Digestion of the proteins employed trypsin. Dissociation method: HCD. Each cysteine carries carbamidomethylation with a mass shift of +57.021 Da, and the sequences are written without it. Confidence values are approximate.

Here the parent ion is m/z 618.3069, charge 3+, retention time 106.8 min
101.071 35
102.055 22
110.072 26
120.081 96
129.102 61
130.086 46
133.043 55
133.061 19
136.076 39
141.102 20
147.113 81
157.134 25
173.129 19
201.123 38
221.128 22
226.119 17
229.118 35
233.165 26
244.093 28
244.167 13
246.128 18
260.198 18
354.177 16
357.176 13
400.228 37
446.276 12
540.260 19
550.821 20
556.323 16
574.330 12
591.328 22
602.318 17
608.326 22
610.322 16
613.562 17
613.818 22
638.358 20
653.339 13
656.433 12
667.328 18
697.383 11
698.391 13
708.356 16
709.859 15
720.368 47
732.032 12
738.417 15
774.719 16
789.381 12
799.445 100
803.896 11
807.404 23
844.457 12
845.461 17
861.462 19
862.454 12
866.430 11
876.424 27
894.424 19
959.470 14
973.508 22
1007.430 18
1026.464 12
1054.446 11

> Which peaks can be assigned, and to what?
147.113 (y1+ +K), 260.198 (y2+ +I), 446.276 (y3+ +W), 574.330 (y4+ +Q), 799.445 (y6+ +PQ), 400.228 (y6++), 959.470 (y7+ +C), 591.328 (b5+), 720.368 (b6+ +E), 807.404 (b7+ +S), 894.424 (b8+ +S), 1054.446 (b9+ +C), 129.102 (y1-H2O+), 130.086 (y1-NH3+), 556.323 (y4-H2O+), 789.381 (b7-H2O+), 876.424 (b8-H2O+), 866.430 (a8+), 1026.464 (a9+), 354.177 (internal-PQQ), 540.260 (internal-PQQW), 653.339 (internal-PQQWI), 101.071 (Q immonium), 102.055 (E immonium), 120.081 (F immonium), 133.043 (C(cam) immonium)

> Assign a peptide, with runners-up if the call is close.
LRSSFESSCPQQWIK
Reliability: confident
Alternative assignments: n/a

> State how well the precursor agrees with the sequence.
The mass error is +2.8 ppm, as the calculated m/z is 618.3052.